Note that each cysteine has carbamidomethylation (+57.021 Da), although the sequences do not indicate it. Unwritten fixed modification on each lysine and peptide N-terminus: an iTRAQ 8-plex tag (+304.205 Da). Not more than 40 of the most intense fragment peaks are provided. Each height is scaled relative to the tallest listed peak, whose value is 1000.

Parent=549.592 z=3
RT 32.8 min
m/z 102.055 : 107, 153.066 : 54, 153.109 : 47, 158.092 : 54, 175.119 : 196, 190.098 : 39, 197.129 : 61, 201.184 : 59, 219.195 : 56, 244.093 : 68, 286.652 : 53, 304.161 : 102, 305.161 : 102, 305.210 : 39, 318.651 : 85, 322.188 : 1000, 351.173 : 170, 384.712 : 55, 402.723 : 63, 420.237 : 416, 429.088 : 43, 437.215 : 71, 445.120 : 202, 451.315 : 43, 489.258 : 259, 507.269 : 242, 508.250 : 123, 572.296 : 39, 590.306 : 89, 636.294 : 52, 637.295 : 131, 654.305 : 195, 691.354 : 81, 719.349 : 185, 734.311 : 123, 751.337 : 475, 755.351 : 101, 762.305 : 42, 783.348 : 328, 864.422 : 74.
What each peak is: 175.119 = y1 +R, 322.188 = y2 +F, 437.215 = y3 +D, 508.250 = y4 +A, 637.295 = y5 +E, 751.337 = y6 +N, 864.422 = y7 +I, 420.237 = b1 +D, 507.269 = b2 +S, 654.305 = b3 +M[Oxidation], 783.348 = b4 +E, 158.092 = y1-NH3, 305.161 = y2-NH3, 734.311 = y6-NH3, 489.258 = b2-H2O, 590.306 = b3-CH4SO, 636.294 = b3-H2O, 719.349 = b4-CH4SO, 755.351 = a4, 244.093 = NE internal, 102.055 = Imm-E, 305.210 = intact tag
Likeliest peptide: DSM[Oxidation]EINEADFR
Reliability: firm
Calculated mass: 1645.7561 Da
Intensity explained: 77%
Bonds covered: 10 of 10
Precursor neutral mass: 1645.754 Da
Order taken from the database: none

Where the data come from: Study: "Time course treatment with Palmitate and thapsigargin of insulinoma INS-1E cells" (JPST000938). Sample source (organism): Rattus rattus. Recorded for this sample: material: INS-1E insulinoma cells; strain: INS-1E. The digesting enzyme was trypsin. Acquisition details: instrument LTQ Orbitrap Velos, fragmentation HCD.